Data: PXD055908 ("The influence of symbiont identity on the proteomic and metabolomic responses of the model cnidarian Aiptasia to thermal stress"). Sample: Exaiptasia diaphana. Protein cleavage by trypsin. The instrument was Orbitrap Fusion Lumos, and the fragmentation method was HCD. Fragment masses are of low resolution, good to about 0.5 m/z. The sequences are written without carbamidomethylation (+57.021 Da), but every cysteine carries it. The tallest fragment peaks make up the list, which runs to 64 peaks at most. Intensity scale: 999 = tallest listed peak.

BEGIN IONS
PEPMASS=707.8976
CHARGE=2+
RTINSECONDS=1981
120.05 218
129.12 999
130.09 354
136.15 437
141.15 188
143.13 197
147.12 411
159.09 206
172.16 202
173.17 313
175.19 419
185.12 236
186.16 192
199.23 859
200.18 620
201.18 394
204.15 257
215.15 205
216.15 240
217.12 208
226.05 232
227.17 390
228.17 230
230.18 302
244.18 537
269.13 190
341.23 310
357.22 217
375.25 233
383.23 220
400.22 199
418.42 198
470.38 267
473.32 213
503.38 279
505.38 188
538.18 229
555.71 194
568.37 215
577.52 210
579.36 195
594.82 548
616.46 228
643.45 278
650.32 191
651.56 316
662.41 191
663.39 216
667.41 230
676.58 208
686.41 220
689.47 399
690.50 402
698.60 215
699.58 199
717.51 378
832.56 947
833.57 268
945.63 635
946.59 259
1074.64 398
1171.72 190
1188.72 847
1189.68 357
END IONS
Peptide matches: {"LINEIDTIKAER": "99%"}
Modifications: none | Formula: C61H107N17O21 | Calculated monoisotopic mass: 1413.7827 Da | Intensity explained: 42% | Protein match: BRO1 domain-containing protein (A0A913YFW3) | Protein positions: 417-428 | Observed mass: 1413.781 Da
Peak assignments: 175.19 y1; 199.23 a2; 227.17 b2; 341.23 b3; 357.22 y3-H2O; 375.25 y3; 470.38 b4; 473.32 y8^2; 503.38 y4; 594.82 y10^2; 616.46 y5; 651.56 y11^2; 717.51 y6; 832.56 y7; 833.57 y7 iso1; 945.63 y8; 946.59 y8 iso1; 1074.64 y9; 1171.72 y10-NH3; 1188.72 y10; 1189.68 y10 iso1